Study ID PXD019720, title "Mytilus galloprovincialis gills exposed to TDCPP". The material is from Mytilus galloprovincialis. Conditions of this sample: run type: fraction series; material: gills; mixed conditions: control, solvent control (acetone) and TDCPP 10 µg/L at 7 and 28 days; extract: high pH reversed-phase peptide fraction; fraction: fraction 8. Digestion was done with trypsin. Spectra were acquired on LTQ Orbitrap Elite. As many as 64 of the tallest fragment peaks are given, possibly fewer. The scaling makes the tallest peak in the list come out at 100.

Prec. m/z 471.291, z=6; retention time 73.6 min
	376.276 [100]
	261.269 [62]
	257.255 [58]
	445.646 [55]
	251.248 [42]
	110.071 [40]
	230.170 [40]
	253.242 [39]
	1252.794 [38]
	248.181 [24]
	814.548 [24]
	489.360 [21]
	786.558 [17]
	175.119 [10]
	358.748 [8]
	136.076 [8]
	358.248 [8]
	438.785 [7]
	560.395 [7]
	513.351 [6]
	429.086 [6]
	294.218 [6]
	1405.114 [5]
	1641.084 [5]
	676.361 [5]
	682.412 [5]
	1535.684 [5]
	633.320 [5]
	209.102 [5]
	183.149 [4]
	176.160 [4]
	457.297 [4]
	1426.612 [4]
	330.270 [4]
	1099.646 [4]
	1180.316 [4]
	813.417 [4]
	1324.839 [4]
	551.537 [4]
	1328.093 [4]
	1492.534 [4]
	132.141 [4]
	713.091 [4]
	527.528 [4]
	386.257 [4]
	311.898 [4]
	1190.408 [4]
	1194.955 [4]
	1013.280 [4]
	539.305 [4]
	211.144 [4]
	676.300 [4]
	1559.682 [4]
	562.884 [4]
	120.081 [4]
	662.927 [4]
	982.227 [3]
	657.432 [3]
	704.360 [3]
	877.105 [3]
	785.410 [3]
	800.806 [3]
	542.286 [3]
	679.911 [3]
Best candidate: (tmt)-K(tmt)QVPLVEAHHNRPQAVALK(tmt)
Confidence: high, 90%
Formula: C119[13C]12H219N34[15N]3O31
Share of listed intensity explained: 38%
Precursor neutral mass: 2821.702 Da
Stretches of unproven order: P4-E7, A8-V16
Fragment annotation: y1 at 376.276; y2 at 489.360; y3 at 560.395; b1^2 at 294.218; b2^2 at 358.248; b3 at 814.548; b7 at 1252.794; a3 at 786.558; imm(H) at 110.071; cleaved tag at 230.170